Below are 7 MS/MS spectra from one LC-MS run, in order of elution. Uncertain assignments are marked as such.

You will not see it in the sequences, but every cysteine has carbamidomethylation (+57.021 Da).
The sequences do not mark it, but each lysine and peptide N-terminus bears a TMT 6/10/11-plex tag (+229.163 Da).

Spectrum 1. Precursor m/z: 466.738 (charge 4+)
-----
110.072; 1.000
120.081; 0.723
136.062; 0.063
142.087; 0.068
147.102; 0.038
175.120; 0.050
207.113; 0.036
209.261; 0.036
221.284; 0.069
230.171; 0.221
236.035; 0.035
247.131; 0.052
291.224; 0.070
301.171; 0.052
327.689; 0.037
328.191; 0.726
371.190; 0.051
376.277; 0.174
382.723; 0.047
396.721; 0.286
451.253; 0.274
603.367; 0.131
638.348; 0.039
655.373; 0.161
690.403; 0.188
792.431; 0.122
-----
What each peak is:
376.277 y1
655.373 b4
328.191 b4^2+
792.431 b5
396.721 b5^2+
603.367 y4-H3PO4
690.403 y5-H3PO4
638.348 b4-NH3
110.072 immonium H
120.081 immonium F
230.171 cleaved tag
Candidate: RGPDHHFSGST(ph)K
Match confidence: toss-up
Other contenders: RGPDHHFSGS(ph)TK - long shot; RGPDHHFS(ph)GSTK - long shot
Species: Mus musculus; Measured neutral mass: 1862.923 Da

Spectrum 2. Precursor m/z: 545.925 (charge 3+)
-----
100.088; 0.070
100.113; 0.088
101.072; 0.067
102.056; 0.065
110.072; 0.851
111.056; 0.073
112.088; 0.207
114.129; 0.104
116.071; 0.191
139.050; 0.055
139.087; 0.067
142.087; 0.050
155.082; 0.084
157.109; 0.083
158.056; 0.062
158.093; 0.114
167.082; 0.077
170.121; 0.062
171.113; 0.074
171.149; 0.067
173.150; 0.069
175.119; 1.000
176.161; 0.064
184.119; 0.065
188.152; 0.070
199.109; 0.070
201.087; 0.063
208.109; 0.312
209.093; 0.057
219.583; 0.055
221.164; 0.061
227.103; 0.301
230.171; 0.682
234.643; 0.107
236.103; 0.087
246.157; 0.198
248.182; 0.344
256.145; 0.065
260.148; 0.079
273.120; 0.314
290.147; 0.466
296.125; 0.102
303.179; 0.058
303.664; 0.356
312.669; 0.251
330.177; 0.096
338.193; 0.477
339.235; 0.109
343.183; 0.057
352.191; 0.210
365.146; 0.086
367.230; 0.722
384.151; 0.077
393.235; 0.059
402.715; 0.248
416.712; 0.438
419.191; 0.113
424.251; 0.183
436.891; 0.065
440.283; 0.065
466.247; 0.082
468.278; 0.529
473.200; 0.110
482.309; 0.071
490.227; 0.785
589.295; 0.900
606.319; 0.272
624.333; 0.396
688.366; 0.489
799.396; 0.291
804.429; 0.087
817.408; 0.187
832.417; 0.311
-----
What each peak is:
175.119 y1
290.147 y2
419.191 y3
490.227 y4
589.295 y5
688.366 y6
817.408 y7
367.230 b1
184.119 b1^2+
468.278 b2
234.643 b2^2+
157.109 y1-H2O
158.093 y1-NH3
273.120 y2-NH3
473.200 y4-NH3
799.396 y7-H2O
624.333 b4-H3PO4
312.669 b4-H3PO4^2+
339.235 a1
440.283 a2
171.113 internal-VA
199.109 internal-PE-CO
201.087 internal-AE
209.093 internal-PE-H2O
227.103 internal-PE
102.056 immonium E
110.072 immonium H
112.088 immonium R-NH3
230.171 cleaved tag
Candidate: HTSS(ph)PEVVAEDR
Match confidence: likely
Other contenders: HTS(ph)SPEVVAEDR - long shot
Species: Mus musculus; Measured neutral mass: 1634.753 Da

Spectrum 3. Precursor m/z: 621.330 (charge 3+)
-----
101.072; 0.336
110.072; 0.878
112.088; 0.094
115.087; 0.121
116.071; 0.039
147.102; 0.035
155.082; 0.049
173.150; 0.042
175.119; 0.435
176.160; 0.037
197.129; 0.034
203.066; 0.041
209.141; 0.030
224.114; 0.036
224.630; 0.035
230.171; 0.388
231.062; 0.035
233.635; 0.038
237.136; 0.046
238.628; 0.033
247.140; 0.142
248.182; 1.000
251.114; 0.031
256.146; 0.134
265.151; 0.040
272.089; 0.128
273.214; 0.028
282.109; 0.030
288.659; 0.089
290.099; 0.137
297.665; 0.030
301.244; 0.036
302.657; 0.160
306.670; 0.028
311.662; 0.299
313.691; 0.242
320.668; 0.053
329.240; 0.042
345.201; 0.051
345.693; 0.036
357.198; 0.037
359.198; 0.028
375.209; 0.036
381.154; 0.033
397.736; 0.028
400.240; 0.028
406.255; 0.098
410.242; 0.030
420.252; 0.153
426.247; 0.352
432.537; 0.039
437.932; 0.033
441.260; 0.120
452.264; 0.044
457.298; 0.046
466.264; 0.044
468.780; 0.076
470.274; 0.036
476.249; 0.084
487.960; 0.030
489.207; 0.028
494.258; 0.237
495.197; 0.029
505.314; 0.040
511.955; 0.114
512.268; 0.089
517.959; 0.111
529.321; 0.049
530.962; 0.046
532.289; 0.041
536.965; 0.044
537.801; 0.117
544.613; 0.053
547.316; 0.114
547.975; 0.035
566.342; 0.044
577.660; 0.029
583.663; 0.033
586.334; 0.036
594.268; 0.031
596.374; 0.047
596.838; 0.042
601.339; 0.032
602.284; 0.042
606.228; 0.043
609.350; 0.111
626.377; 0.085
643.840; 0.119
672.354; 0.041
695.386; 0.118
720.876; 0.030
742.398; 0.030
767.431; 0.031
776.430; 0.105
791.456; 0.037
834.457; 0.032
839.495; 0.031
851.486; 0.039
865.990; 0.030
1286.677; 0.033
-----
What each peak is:
175.119 y1
288.659 y5^2+
851.486 b3
426.247 b3^2+
1286.677 b8
643.840 b8^2+
834.457 b3-NH3
112.088 immonium R-NH3
230.171 cleaved tag
Candidate: KPS(ph)GSSGFRGSTR
Match confidence: toss-up
Other contenders: KPSGSS(ph)GFRGSTR - long shot; KPSGSSGFRGST(ph)R - long shot; KPSGS(ph)SGFRGSTR - long shot
Measured neutral mass: 1860.968 Da

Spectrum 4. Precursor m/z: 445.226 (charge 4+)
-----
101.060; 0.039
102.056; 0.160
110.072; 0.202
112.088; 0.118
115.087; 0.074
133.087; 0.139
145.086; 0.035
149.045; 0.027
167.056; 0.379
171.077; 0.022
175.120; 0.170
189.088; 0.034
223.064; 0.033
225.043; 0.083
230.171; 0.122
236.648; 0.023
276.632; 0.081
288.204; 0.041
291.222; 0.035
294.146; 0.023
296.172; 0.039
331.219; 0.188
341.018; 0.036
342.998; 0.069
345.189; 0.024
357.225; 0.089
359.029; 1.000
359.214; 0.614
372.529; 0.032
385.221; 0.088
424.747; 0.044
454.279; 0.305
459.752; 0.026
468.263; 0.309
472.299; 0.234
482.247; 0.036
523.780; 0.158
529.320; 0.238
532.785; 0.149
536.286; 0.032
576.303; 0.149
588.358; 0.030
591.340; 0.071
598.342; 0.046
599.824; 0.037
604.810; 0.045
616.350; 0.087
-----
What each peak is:
175.120 y1
288.204 y2
276.632 y4^2+
359.214 b1
472.299 b2
529.320 b3
616.350 b4
357.225 y3-H3PO4
591.340 y5-H3PO4
296.172 y5-H3PO4^2+
424.747 y7-H3PO4^2+
468.263 y8-H3PO4^2+
532.785 y9-H3PO4^2+
576.303 y10-H3PO4^2+
598.342 b4-H2O
536.286 b8-H2O^2+
331.219 a1
588.358 a4
171.077 internal-ST-H2O
189.088 internal-ST
345.189 internal-STR
482.247 internal-STRH
102.056 immonium E
110.072 immonium H
112.088 immonium R-NH3
230.171 cleaved tag
Candidate: ELGSESTRHPS(ph)LR
Match confidence: near certain
Calculated mass: 1776.8723 Da; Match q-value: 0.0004; Species: Mus musculus; Measured neutral mass: 1776.875 Da

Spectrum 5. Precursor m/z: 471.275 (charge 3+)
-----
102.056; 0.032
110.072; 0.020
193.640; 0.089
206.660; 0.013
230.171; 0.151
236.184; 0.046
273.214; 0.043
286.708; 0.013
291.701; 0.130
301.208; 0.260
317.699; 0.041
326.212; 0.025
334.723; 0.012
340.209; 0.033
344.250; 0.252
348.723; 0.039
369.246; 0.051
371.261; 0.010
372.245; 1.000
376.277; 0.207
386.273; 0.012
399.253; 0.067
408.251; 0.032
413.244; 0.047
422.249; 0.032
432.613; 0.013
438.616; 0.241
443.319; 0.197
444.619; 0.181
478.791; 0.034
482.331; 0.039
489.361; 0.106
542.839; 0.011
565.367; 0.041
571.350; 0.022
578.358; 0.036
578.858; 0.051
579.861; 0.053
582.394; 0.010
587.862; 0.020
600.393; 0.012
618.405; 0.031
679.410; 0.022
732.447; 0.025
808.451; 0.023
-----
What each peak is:
376.277 y1
489.361 y2
618.405 y3
732.447 y4
386.273 b1
193.640 b1^2+
600.393 y3-H2O
482.331 b2-NH3
582.394 b3-H3PO4
291.701 b3-H3PO4^2+
348.723 b4-H3PO4^2+
413.244 b5-H3PO4^2+
438.616 precursor-H3PO4^3+
102.056 immonium E
230.171 cleaved tag
Candidate: RLT(ph)NELK
Match confidence: near certain
Calculated mass: 1410.8002 Da; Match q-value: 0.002; Species: Mus musculus; Measured neutral mass: 1410.803 Da

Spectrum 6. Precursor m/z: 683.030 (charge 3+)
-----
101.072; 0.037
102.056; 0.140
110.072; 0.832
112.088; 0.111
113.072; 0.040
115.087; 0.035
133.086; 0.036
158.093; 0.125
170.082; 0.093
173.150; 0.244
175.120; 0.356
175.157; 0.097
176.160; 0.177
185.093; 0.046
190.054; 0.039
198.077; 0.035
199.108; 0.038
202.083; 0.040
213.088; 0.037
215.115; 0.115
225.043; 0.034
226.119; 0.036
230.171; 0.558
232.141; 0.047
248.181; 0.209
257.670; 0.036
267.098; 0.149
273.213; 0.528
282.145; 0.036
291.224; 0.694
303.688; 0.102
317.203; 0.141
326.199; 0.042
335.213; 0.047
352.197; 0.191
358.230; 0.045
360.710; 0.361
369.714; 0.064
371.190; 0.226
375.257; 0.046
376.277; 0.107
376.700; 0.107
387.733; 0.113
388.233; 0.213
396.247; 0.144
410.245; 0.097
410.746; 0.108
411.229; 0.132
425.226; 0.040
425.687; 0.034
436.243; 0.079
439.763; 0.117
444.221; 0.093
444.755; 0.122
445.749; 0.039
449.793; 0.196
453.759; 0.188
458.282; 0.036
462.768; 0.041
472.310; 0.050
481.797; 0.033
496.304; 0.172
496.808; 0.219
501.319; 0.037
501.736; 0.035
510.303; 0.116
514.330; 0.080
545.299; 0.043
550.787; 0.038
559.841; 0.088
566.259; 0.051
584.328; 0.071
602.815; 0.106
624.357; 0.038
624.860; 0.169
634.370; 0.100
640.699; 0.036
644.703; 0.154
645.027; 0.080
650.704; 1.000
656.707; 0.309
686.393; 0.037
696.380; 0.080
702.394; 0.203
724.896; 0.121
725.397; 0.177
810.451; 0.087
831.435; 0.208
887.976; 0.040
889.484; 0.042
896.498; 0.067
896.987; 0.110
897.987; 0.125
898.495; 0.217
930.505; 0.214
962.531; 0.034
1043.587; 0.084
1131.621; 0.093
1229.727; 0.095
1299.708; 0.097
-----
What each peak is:
175.120 y1
232.141 y2
388.233 y4
501.319 y5
702.394 y7
831.435 y8
930.505 y9
1043.587 y10
358.230 b1
514.330 b2
257.670 b2^2+
326.199 b3^2+
158.093 y1-NH3
215.115 y2-NH3
634.370 b3-NH3
360.710 b4-H3PO4^2+
410.245 b5-H3PO4^2+
453.759 b6-H3PO4^2+
510.303 b7-H3PO4^2+
559.841 b8-H3PO4^2+
624.357 b9-H3PO4^2+
724.896 b11-H3PO4^2+
101.072 immonium Q
102.056 immonium E
110.072 immonium H
112.088 immonium R-NH3
230.171 cleaved tag
725.397 b11-H3PO4^2+ iso1
Candidate: QRHS(ph)VSIVESNLGVGR
Match confidence: very likely
Calculated mass: 2046.0574 Da; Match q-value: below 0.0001; Species: Mus musculus; Measured neutral mass: 2046.068 Da

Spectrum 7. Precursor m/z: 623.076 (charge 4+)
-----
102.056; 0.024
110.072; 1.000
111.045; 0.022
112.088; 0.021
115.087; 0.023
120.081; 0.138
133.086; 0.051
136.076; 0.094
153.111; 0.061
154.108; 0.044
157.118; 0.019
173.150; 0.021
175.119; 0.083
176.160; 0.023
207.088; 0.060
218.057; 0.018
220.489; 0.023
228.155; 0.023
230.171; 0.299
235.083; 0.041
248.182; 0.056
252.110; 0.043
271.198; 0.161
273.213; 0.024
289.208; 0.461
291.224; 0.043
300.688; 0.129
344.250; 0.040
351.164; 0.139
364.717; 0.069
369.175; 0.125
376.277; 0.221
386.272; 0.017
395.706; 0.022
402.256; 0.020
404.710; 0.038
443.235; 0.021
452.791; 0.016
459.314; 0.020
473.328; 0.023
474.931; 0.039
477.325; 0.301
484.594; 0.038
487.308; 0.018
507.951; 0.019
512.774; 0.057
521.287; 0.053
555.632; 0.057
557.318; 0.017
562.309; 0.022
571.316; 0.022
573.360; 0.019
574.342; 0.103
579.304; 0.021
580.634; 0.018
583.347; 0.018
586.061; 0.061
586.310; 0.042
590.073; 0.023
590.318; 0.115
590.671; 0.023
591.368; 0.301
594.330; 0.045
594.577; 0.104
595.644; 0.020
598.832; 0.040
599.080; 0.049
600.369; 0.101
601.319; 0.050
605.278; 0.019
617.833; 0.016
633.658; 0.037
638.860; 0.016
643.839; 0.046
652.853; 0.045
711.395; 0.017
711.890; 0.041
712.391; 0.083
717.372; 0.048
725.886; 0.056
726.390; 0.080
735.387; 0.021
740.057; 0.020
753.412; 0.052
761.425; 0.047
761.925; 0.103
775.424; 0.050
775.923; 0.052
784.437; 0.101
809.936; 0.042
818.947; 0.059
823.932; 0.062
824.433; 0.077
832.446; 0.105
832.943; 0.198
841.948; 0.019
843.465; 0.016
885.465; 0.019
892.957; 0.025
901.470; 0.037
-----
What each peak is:
376.277 y1
477.325 y2
591.368 y3
364.717 y4^2+
386.272 b1
600.369 b3
300.688 b3^2+
459.314 y2-H2O
573.360 y3-H2O
574.342 y3-NH3
711.395 y4-NH3
583.347 b3-NH3
885.465 b6-H3PO4
443.235 b6-H3PO4^2+
521.287 b7-H3PO4^2+
725.886 b10-H3PO4^2+
775.424 b11-H3PO4^2+
832.446 b12-H3PO4^2+
110.072 immonium H
112.088 immonium R-NH3
120.081 immonium F
136.076 immonium Y
230.171 cleaved tag
726.390 b10-H3PO4^2+ iso1
775.923 b11-H3PO4^2+ iso1
832.943 b12-H3PO4^2+ iso1
Candidate: RVDS(ph)TDRVYFVNHNTK
Match confidence: toss-up
Other contenders: RVDST(ph)DRVYFVNHNTK - long shot
Species: Mus musculus; Measured neutral mass: 2488.275 Da

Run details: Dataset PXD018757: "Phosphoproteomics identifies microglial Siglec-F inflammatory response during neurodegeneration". The sample was taken from Mus musculus. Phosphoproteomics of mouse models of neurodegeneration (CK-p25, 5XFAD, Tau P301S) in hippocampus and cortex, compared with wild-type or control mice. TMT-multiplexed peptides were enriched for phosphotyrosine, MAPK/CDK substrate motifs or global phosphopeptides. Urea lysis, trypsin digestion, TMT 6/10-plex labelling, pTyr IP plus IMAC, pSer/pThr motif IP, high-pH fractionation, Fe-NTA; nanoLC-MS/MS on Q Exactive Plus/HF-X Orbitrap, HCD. Sample conditions: method: TMT labelled, phosphopeptide enrichment, LC-MS/MS. The proteins underwent trypsin digestion. Acquired with HCD fragmentation.